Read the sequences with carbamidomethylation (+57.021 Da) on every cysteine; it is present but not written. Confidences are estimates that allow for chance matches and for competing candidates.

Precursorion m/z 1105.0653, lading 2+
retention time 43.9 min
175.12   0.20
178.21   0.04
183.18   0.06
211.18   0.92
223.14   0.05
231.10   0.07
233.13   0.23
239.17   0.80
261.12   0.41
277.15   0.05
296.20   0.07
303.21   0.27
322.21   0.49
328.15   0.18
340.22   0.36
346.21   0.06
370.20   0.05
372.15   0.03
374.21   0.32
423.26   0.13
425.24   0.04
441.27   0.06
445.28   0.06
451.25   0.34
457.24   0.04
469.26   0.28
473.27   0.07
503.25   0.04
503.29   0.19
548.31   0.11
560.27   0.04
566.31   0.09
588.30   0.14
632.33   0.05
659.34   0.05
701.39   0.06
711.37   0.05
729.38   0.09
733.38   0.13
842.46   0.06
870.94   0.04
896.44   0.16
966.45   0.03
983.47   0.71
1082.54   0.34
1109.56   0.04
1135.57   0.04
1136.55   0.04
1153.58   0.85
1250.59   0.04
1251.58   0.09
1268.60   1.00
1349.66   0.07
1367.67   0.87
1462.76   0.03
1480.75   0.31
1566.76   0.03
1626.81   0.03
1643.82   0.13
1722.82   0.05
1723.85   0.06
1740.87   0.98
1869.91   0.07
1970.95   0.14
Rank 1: (+26.02)-VLTEPYLVDAVSYTEAEKR
Confidence: 85%
Mods: an acetaldehyde adduct on the N-terminus
Calculated mass: 2208.1314 Da
Explained intensity: 94%
Backbone bonds with an ion: 16 of 18
From protein: DUF4494 domain-containing protein (Fjoh_1872, A5FIR5)
Precursor neutral mass: 2208.116 Da
Residues whose order the peaks leave open: V1-L2, A16-E17
Ion assignments:
175.12   0.20 <y1>
178.21   0.04 <?>
183.18   0.06 <?>
211.18   0.92 <a2>
223.14   0.05 <?>
231.10   0.07 <int. TE>
233.13   0.23 <int. PY-CO>
239.17   0.80 <b2>
261.12   0.41 <int. PY>
277.15   0.05 <int. YL>
296.20   0.07 <?>
303.21   0.27 <y2>
322.21   0.49 <b3-H2O>
328.15   0.18 <int. TEP>
340.22   0.36 <b3>
346.21   0.06 <?>
370.20   0.05 <?>
372.15   0.03 <?>
374.21   0.32 <int. PYL>
423.26   0.13 <?>
425.24   0.04 <?>
441.27   0.06 <a4>
445.28   0.06 <?>
451.25   0.34 <b4-H2O>
457.24   0.04 <?>
469.26   0.28 <b4>
473.27   0.07 <int. PYLV>
503.25   0.04 <int. EPYL>
503.29   0.19 <y4>
548.31   0.11 <b5-H2O>
560.27   0.04 <?>
566.31   0.09 <b5>
588.30   0.14 <int. PYLVD>
632.33   0.05 <y5>
659.34   0.05 <int. PYLVDA>
701.39   0.06 <a6>
711.37   0.05 <b6-H2O>
729.38   0.09 <b6>
733.38   0.13 <y6>
842.46   0.06 <b7>
870.94   0.04 <y15²⁺>
896.44   0.16 <y7>
966.45   0.03 <y8-NH3>
983.47   0.71 <y8>
1082.54   0.34 <y9>
1109.56   0.04 <?>
1135.57   0.04 <y10-H2O>
1136.55   0.04 <y10-NH3>
1153.58   0.85 <y10>
1250.59   0.04 <y11-H2O>
1251.58   0.09 <y11-NH3>
1268.60   1.00 <y11>
1349.66   0.07 <y12-H2O>
1367.67   0.87 <y12>
1462.76   0.03 <y13-H2O>
1480.75   0.31 <y13>
1566.76   0.03 <?>
1626.81   0.03 <y14-NH3>
1643.82   0.13 <y14>
1722.82   0.05 <?>
1723.85   0.06 <y15-NH3>
1740.87   0.98 <y15>
1869.91   0.07 <y16>
1970.95   0.14 <y17>

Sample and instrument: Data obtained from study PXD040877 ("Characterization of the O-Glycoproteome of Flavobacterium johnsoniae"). The specimen is from Flavobacterium johnsoniae UW101. Sample conditions: strain: UW101; material: soluble fraction; extract: SDS-PAGE gel bands, trypsin digest. Cleavage enzyme: trypsin. Recorded on Orbitrap Fusion Lumos.